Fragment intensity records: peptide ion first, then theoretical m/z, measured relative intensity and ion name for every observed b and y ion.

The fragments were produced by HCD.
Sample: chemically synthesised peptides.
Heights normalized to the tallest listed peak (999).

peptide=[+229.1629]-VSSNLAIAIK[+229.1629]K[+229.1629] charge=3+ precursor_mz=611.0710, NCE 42
329.239 539 b1
367.270 80 y2^2
376.276 759 y1
416.271 200 b2
423.812 190 y3^2
459.331 330 y4^2
503.303 180 b3
515.873 180 y5^2
551.392 180 y6^2
607.934 60 y7^2
617.346 999 b4
664.955 70 y8^2
708.471 110 y9^2
728.469 130 b10^2
730.430 629 b5
733.534 390 y2
751.987 320 y10^2
801.467 929 b6
846.618 290 y3
914.551 370 b7
917.655 569 y4
985.588 280 b8
1030.739 240 y5
1098.672 120 b9
1101.776 180 y6

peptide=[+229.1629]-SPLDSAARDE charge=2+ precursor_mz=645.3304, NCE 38
148.060 20 y1
263.087 110 y2
317.202 669 b1
419.188 50 y3
487.233 20 y9^2
490.226 40 y4
514.290 140 b8^2
527.339 110 b3
561.263 40 y5
571.804 200 b9^2
642.366 719 b4
648.295 999 y6
729.398 200 b5
763.322 100 y7
800.435 210 b6
871.472 90 b7
876.406 60 y8
973.458 549 y9

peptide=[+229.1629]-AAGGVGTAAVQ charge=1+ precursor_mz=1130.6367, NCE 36
301.207 659 b1
372.244 509 b2
429.266 360 b3
486.287 999 b4
585.356 509 b5
642.377 549 b6
743.425 699 b7
814.462 749 b8
885.499 669 b9
984.568 210 b10

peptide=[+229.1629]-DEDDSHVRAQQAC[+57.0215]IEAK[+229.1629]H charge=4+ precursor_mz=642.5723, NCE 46
156.077 999 y1
257.171 50 y2^2
292.690 50 y3^2
345.197 160 b1
357.211 20 y4^2
461.555 60 b10^3
464.696 160 b6^2
474.240 60 b2
504.241 150 b11^3
513.335 220 y2
527.920 30 b12^3
584.372 180 y3
589.267 220 b3
592.281 80 b8^2
627.799 110 b9^2
691.829 280 b10^2
704.294 430 b4
713.414 200 y4
755.858 340 b11^2
871.392 100 b13^2
928.385 50 b6
992.455 40 b15^2

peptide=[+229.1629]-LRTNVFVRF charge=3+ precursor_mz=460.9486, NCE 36
166.086 170 y1
250.181 180 b2^2
300.705 50 b3^2
322.187 120 y2
343.254 230 b1
357.727 150 b4^2
407.261 400 b5^2
421.256 999 y3
480.795 899 b6^2
519.796 50 y8^2
530.329 410 b7^2
568.324 979 y4
667.393 240 y5
714.446 50 b4
781.436 140 y6
813.514 130 b5
882.483 180 y7
960.583 170 b6

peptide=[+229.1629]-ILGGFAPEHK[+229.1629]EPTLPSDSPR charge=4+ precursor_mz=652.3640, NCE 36
175.119 220 y1
329.661 90 y6^2
343.254 100 b1
359.204 539 y3
456.338 90 b2
474.231 60 y4
503.638 220 b10^3
513.360 80 b3
531.625 60 y12^3
546.652 400 b11^3
561.263 220 y5
570.381 529 b4
576.324 80 b9^2
579.003 60 b12^3
606.990 380 y14^3
612.685 110 b13^3
658.315 999 y6
717.450 899 b5
728.404 220 y11^2
750.084 90 b17^3
754.953 230 b10^2
771.400 210 y7
788.487 769 b6
796.933 410 y12^2
819.474 270 b11^2
861.455 220 y13^2
909.981 679 y14^2
969.500 609 y9
975.067 70 b14^2
1014.582 120 b8
1098.543 100 y10

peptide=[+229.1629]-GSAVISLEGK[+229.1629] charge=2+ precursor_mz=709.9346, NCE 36
287.192 230 b1
374.224 230 b2
376.276 200 y1
433.297 729 y2
445.261 529 b3
544.329 999 b4
562.340 310 y3
657.413 559 b5
675.424 250 y4
744.445 410 b6
762.456 659 y5
857.529 170 b7
875.540 440 y6
974.608 150 y7
986.572 260 b8
1043.593 60 b9
1045.646 90 y8
1132.677 80 y9

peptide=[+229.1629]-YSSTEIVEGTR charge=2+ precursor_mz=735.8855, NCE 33
175.119 480 y1
276.167 40 y2
333.188 999 y3
393.234 470 b1
462.231 90 y4
480.266 160 b2
561.299 70 y5
567.298 90 b3
668.345 100 b4
674.383 240 y6
797.388 549 b5
803.426 50 y7
904.473 60 y8
910.472 340 b6
991.505 110 y9
1009.540 190 b7
1078.537 300 y10
1138.583 200 b8
1195.604 40 b9
1296.652 60 b10

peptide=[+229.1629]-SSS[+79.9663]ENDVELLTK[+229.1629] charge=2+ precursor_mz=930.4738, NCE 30
317.202 400 b1
376.276 999 y1
404.234 270 b2
477.323 779 y2
590.407 589 y3
703.492 500 y4
814.318 70 b5
929.345 330 b6
1028.413 90 b7
1046.630 140 y7
1157.456 90 b8
1160.672 250 y8
1270.540 80 b9
1289.715 210 y9
1383.624 110 b10

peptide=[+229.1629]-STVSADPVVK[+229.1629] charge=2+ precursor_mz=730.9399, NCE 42
317.202 340 b1
376.276 769 y1
418.250 519 b2
475.344 480 y2
517.318 290 b3
574.413 60 y3
604.350 280 b4
671.465 999 y4
675.387 130 b5
786.492 50 y5
790.414 829 b6
857.529 20 y6
887.467 60 b7
944.561 50 y7
986.536 60 b8
1043.630 10 y8
1085.604 30 b9
1144.677 10 y9

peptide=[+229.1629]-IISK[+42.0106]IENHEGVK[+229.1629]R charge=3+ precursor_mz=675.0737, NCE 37
175.119 699 y1
343.254 999 b1
344.737 659 y4^2
409.258 120 y5^2
456.338 460 b2
477.788 190 y6^2
534.809 529 y7^2
543.370 180 b3
599.331 160 y8^2
603.856 140 b8^2
655.873 100 y9^2
668.377 120 b9^2
688.467 320 y4
713.476 420 b4
740.925 150 y10^2
784.441 500 y11^2
817.509 220 y5
826.560 230 b5
840.983 719 y12^2
925.051 400 b12^2
954.568 120 y6
955.603 270 b6
1068.611 110 y7
1069.646 240 b7
1197.654 190 y8
1310.738 100 y9

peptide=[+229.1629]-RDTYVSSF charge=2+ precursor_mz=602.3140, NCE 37
166.086 999 y1
253.118 709 y2
340.150 100 y3
383.208 519 b4^2
386.271 110 b1
432.742 519 b5^2
476.258 529 b6^2
501.298 220 b2
519.775 280 b7^2
765.409 719 b4
864.478 350 b5
951.510 200 b6
1038.542 80 b7

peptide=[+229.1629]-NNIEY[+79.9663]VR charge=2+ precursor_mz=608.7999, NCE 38
175.119 999 y1
274.187 80 y2
344.213 320 b1
458.256 450 b2
517.217 270 y3
571.340 400 b3
646.260 140 y4
700.383 789 b4
759.344 120 y5
873.387 130 y6
943.412 260 b5